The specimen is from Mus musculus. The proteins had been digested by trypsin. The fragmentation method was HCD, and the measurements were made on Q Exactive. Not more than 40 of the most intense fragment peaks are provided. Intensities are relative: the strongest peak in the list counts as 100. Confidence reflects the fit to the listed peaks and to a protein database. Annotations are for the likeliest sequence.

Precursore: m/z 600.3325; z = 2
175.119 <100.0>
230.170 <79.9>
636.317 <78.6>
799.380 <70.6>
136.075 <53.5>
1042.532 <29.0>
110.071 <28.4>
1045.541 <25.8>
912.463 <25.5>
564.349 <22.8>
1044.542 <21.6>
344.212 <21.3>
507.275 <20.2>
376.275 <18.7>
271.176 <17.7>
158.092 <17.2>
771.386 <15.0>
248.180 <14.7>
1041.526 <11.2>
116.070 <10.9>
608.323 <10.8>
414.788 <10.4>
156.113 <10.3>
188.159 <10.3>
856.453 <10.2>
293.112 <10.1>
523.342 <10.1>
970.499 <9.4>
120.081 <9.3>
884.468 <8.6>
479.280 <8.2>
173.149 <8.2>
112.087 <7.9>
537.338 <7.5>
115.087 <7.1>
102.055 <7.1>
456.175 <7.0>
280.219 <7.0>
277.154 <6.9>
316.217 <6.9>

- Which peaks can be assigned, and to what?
  175.12 = y1; 564.35 = y4; 856.45 = y6; 344.21 = b1; 507.28 = b2; 636.32 = b3; 799.38 = b4; 912.46 = b5; 158.09 = y1-NH3; 271.18 = y2-NH3; 316.22 = a1; 479.28 = a2; 608.32 = a3; 771.39 = a4; 884.47 = a5; 277.15 = YL internal; 293.11 = YE internal; 456.18 = YEY internal; 102.06 = immonium E; 112.09 = immonium R-NH3; 136.08 = immonium Y; 230.17 = cleaved tag

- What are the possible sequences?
  1. [TMT6plex]-NYEYLIR (0.99)